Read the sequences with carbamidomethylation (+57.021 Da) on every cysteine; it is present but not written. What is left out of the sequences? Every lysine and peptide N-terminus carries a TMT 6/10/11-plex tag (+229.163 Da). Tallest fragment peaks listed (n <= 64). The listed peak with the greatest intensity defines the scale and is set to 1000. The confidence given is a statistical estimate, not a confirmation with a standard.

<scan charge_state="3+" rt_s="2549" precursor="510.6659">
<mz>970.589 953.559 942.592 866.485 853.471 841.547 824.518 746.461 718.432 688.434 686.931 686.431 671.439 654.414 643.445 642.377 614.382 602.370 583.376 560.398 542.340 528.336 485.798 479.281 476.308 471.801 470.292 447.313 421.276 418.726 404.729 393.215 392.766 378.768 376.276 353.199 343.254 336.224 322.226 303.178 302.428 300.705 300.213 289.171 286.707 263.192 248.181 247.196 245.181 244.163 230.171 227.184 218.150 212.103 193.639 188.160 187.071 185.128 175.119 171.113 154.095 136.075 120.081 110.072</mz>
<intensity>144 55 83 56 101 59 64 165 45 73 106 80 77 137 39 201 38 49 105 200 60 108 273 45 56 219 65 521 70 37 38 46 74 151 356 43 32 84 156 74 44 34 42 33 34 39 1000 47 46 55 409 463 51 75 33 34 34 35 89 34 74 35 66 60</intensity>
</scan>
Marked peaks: b1^2 (193.639); whole tag (230.171); b2^2 (244.163); b3^2 (300.705); b4^2 (336.224); y1 (376.276); b5^2 (392.766); b6^2 (421.276); y2 (447.313); b2-17 (470.292); b7^2 (485.798); b8^2 (542.340); y3 (560.398); b3-17 (583.376); a4 (643.445); b4-17 (654.414); b4 (671.439); y5 (746.461); b6-17 (824.518); b6 (841.547); a7 (942.592); b7-17 (953.559); b7 (970.589)
Top candidate: RTIALGELAK (99%)
Chemical formula: C63[13C]8H126N16[15N]2O18
Monoisotopic mass: 1528.9707 Da
Precursor mass error: +3.4 ppm
Matched intensity: 44%
Cleavages seen: 9 of 9
Residues whose order the peaks leave open: none

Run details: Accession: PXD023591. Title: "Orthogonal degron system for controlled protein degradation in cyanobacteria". Sample: Synechococcus elongatus PCC 7942 = FACHB-805. Acetone precipitation, TFE-assisted reduction/alkylation, trypsin/LysC digestion, C18 StageTip cleanup, TMT labelling and pooling; nanoLC C18 125-min gradient on Q Exactive HF-X, top-15 HCD DDA. Recorded for this sample: strain: PCC 7942; method: TMT labelling, nanoLC-MS/MS Q Exactive HF-X, HCD DDA; mixed conditions: uninduced, 2 h induced, 4 h induced degron system (3 replicates each). Cleavage enzyme: trypsin.